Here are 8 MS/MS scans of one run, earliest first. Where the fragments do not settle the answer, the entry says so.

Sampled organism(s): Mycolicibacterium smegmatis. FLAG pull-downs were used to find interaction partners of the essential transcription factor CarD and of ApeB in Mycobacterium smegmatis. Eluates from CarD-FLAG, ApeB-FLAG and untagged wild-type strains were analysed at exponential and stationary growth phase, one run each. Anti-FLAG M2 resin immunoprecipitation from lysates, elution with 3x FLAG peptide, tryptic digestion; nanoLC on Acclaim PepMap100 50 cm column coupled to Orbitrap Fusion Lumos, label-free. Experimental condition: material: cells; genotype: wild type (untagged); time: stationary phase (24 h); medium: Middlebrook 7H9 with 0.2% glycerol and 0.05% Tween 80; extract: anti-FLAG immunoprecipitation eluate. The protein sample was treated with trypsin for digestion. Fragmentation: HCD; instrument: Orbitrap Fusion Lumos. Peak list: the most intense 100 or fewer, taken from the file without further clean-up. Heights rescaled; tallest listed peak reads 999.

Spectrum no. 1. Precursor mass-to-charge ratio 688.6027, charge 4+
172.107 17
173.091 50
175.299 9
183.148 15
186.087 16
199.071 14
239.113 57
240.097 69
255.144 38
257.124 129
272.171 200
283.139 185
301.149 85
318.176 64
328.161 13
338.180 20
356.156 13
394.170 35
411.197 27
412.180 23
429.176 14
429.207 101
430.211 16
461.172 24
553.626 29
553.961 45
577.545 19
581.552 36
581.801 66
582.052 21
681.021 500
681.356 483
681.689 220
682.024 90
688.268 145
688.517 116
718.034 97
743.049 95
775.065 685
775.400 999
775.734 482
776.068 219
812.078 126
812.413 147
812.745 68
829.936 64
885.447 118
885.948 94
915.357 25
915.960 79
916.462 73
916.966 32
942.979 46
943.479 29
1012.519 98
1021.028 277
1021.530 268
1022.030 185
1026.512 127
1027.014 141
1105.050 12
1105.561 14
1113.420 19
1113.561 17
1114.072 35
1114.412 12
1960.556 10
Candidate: TAQQPGQPLGDTEQQPRPAPRPEPR
Certainty: good, 90%
Share of listed intensity explained: 75%
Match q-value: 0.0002
Peak assignments:
- 173.091: b2
- 186.087: GQ internal
- 255.144: y2-NH3
- 257.124: QQ internal
- 272.171: y2
- 283.139: b3-H2O
- 301.149: b3
- 328.161: AQQ internal
- 411.197: b4-H2O
- 412.180: b4-NH3
- 429.207: b4
- 430.211: b4 isotope
- 553.626: y14 3+
- 553.961: y14 3+ isotope
- 681.021: y18 3+
- 681.356: y18 3+ isotope
- 681.689: y18 3+ 2nd isotope
- 682.024: y18 3+ 3rd isotope
- 775.065: y21 3+
- 775.400: y21 3+ isotope
- 775.734: y21 3+ 2nd isotope
- 776.068: y21 3+ 3rd isotope
- 829.936: y14 2+
- 915.960: y16 2+
- 916.462: y16 2+ isotope
- 916.966: y16 2+ 2nd isotope
- 1012.519: y18-NH3 2+
- 1021.028: y18 2+
- 1021.530: y18 2+ isotope
- 1022.030: y18 2+ 2nd isotope
- 1105.050: y20-NH3 2+
- 1105.561: y20-NH3 2+ isotope
- 1113.561: y20 2+
- 1114.072: y20 2+ isotope

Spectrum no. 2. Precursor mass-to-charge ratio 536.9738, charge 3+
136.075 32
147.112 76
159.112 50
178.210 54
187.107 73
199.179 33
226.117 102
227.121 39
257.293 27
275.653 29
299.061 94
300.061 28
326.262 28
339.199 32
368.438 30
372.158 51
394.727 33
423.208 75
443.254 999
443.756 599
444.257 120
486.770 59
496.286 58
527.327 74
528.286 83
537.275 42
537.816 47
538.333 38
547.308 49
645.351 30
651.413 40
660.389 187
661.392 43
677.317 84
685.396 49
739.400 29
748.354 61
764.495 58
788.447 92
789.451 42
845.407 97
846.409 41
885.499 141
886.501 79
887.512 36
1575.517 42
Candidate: LIGKPAALPATDTQGR
Certainty: good, 90%
Share of listed intensity explained: 12%
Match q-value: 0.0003
Peak assignments:
- 199.179: a2
- 423.208: y8 2+
- 651.413: b7
- 677.317: y6
- 739.400: y15-H2O 2+
- 748.354: y7
- 764.495: b8
- 845.407: y8
- 846.409: y8 isotope
Likely co-fragmented peptide: VSPQLTEAVK, 2+, precursor 536.31. Ions: y1 147.112, b2 187.107, y5 547.308, y6 660.389, y7 788.447, y8 885.499

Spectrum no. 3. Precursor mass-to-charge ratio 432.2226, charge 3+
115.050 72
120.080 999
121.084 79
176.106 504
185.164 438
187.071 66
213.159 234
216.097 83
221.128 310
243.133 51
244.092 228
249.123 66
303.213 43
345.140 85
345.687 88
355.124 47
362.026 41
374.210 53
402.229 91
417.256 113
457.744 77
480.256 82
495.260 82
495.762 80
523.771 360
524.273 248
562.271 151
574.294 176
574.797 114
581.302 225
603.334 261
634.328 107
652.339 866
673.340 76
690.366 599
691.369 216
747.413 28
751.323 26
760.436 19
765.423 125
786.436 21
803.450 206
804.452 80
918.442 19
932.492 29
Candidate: FTGGELSWNRK
Certainty: firm, 99%
Share of listed intensity explained: 63%
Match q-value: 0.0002
Peak assignments:
- 115.050: GG internal
- 120.080: immonium F
- 121.084: immonium F isotope
- 187.071: GE internal
- 216.097: TGG internal
- 221.128: a2
- 243.133: EL internal
- 244.092: GGE internal
- 249.123: b2
- 303.213: y2
- 345.140: TGGE internal
- 345.687: y5 2+
- 402.229: y6 2+
- 417.256: y3
- 457.744: y7-H2O 2+
- 495.260: y8 2+
- 495.762: y8 2+ isotope
- 523.771: y9 2+
- 524.273: y9 2+ isotope
- 574.294: y10 2+
- 574.797: y10 2+ isotope
- 603.334: y4
- 673.340: y5-NH3
- 690.366: y5
- 691.369: y5 isotope
- 803.450: y6
- 804.452: y6 isotope
- 932.492: y7

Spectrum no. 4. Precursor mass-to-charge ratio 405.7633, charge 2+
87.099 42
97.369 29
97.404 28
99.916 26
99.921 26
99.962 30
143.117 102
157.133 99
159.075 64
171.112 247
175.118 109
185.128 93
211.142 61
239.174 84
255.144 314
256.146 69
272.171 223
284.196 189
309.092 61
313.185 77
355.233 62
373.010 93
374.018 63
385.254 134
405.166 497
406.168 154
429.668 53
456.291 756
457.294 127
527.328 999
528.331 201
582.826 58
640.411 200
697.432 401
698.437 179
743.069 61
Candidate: LGLAAIPR
Certainty: firm, 99%
Share of listed intensity explained: 77%
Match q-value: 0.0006
Peak assignments:
- 143.117: a2
- 157.133: LA-CO internal
- 171.112: b2
- 175.118: y1
- 185.128: LA internal
- 211.142: IP internal
- 255.144: y2-NH3
- 256.146: y2-NH3 isotope
- 272.171: y2
- 284.196: b3
- 313.185: GLAA internal
- 355.233: b4
- 385.254: y3
- 456.291: y4
- 457.294: y4 isotope
- 527.328: y5
- 528.331: y5 isotope
- 640.411: y6
- 697.432: y7
- 698.437: y7 isotope

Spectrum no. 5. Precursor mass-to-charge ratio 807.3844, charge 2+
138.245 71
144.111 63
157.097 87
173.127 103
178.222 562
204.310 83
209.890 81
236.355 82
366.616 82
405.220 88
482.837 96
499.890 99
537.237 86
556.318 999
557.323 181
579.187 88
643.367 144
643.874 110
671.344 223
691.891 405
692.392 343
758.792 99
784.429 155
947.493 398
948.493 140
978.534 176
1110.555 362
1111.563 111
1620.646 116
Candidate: VGESMYYIDPQGVR
Certainty: good, 90%
Share of listed intensity explained: 47%
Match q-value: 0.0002
Peak assignments:
- 157.097: b2
- 556.318: y5
- 557.323: y5 isotope
- 671.344: y6
- 784.429: y7
- 947.493: y8
- 948.493: y8 isotope
- 1110.555: y9
- 1111.563: y9 isotope

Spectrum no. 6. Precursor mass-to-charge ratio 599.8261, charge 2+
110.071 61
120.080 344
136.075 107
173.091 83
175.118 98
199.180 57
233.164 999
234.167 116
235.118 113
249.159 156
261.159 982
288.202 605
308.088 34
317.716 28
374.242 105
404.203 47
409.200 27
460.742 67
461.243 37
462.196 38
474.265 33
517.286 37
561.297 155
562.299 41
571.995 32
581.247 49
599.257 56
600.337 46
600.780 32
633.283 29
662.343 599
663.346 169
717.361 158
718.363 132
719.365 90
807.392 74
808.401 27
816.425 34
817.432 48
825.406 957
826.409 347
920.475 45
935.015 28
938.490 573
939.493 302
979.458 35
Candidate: FLIYTSADIR
Certainty: firm, 99%
Share of listed intensity explained: 83%
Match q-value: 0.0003
Peak assignments:
- 120.080: immonium F
- 136.075: immonium Y
- 175.118: y1
- 233.164: a2
- 234.167: a2 isotope
- 261.159: b2
- 288.202: y2
- 374.242: b3
- 404.203: y7-H2O 2+
- 460.742: y8-H2O 2+
- 461.243: y8-H2O 2+ isotope
- 474.265: y4
- 517.286: y9-H2O 2+
- 561.297: y5
- 562.299: y5 isotope
- 662.343: y6
- 663.346: y6 isotope
- 807.392: y7-H2O
- 808.401: y7-H2O isotope
- 825.406: y7
- 826.409: y7 isotope
- 920.475: y8-H2O
- 938.490: y8
- 939.493: y8 isotope

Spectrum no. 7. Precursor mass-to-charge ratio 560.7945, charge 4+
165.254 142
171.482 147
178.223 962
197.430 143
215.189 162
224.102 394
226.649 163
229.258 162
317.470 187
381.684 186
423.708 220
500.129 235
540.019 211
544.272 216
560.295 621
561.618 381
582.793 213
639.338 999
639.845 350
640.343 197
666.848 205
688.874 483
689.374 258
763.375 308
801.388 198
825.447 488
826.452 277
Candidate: RYDLTNTVLSLGQDRFWR
Certainty: tentative, 60%
Peak assignments:
- 381.684: y5-NH3 2+
- 423.708: b7-H2O 2+
- 582.793: y9 2+
- 639.338: y10 2+
- 639.845: y10 2+ isotope
- 640.343: y10 2+ 2nd isotope
- 688.874: y11 2+
- 689.374: y11 2+ isotope
- 763.375: b6

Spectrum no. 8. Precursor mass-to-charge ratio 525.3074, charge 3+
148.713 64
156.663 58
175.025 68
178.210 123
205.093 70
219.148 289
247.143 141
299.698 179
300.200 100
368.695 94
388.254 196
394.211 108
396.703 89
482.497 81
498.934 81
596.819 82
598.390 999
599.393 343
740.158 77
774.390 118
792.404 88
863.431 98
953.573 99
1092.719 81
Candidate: FVFVGAGGGALPLLQK
Certainty: good, 90%
Share of listed intensity explained: 74%
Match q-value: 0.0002
Peak assignments:
- 219.148: a2
- 247.143: b2
- 299.698: y5 2+
- 300.200: y5 2+ isotope
- 388.254: y3
- 394.211: b3
- 598.390: y5
- 599.393: y5 isotope
- 774.390: b9-H2O
- 792.404: b9
- 863.431: b10
- 953.573: y10